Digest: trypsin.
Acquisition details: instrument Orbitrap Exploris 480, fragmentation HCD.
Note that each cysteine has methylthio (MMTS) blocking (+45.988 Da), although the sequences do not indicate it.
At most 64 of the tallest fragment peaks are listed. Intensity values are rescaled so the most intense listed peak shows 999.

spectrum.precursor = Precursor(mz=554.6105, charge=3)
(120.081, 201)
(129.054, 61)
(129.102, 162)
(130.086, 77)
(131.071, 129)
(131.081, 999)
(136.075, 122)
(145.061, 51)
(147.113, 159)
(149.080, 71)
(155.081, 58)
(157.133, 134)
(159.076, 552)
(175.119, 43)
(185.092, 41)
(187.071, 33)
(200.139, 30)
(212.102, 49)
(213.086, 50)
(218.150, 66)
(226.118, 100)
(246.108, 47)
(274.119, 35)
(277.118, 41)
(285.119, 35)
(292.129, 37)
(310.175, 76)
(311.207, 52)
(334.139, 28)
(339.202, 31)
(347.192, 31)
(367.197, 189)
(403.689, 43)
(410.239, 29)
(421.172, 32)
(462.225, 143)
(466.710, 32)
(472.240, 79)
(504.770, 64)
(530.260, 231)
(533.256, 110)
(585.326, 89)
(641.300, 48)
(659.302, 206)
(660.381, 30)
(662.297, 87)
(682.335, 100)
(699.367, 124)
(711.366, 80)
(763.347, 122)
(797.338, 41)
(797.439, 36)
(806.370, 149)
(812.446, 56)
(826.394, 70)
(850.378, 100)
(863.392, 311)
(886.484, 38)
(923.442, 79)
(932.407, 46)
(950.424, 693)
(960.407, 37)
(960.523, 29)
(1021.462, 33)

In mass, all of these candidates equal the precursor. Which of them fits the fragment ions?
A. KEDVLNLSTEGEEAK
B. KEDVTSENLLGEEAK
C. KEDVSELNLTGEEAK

Selected: A, KEDVLNLSTEGEEAK.

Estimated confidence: confident
Matched peaks:
y1-H2O	129.102
y1	147.113
b6	699.367
y7	763.347
y5	533.256
b6-NH3	682.335
y8	850.378
b5	585.326
y6	662.297
b4	472.240
y1-NH3	130.086
y2	218.150
b7	812.446
y3	347.192
y2-H2O	200.139
Likely also present: SASGFEYGYK/2 at m/z 554.75, with b2 159.076, b3 246.108, y2 310.175, y3 367.197, y4 530.260, y5 659.302, y6 806.370, y7 863.392, y8 950.424, y9 1021.462